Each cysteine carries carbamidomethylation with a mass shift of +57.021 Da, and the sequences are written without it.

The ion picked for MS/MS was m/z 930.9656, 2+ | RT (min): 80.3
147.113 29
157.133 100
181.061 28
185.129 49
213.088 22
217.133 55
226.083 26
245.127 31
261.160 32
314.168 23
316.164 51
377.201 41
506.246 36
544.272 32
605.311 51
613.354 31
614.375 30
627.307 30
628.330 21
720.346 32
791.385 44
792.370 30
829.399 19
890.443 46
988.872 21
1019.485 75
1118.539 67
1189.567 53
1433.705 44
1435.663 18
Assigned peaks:
y1 +K: 147.113
y3 +TE: 377.201
y4 +E: 506.246
y5 +V: 605.311
y6 +D: 720.346
y7 +A: 791.385
y8 +V: 890.443
y9 +E: 1019.485
y10 +V: 1118.539
y13 +PFA: 1433.705
b2 +AI: 185.129
b3 +E: 314.168
a2: 157.133
int. PF-CO: 217.133
int. PF: 245.127
int. PFA: 316.164
int. PFAVE: 544.272
Plausible peptides: {"AIENPFAVEVADVETEK": "99%"}
Elemental formula: C82H129N19O30
Bond coverage: 12 of 16
Protein's organism: Streptococcus pneumoniae
Observed mass: 1859.917 Da

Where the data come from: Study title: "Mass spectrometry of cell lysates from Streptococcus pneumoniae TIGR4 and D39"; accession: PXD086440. Organisms in this study: Streptococcus pneumoniae TIGR4 and Streptococcus pneumoniae D39. Conditions of this sample: strain: TIGR4; genotype: wild type; material: cell lysate; extract: size-exclusion fractions 4-5, >10 kDa, SDS-PAGE band. Proteolysis: trypsin. Acquisition instrument: Q Exactive HF.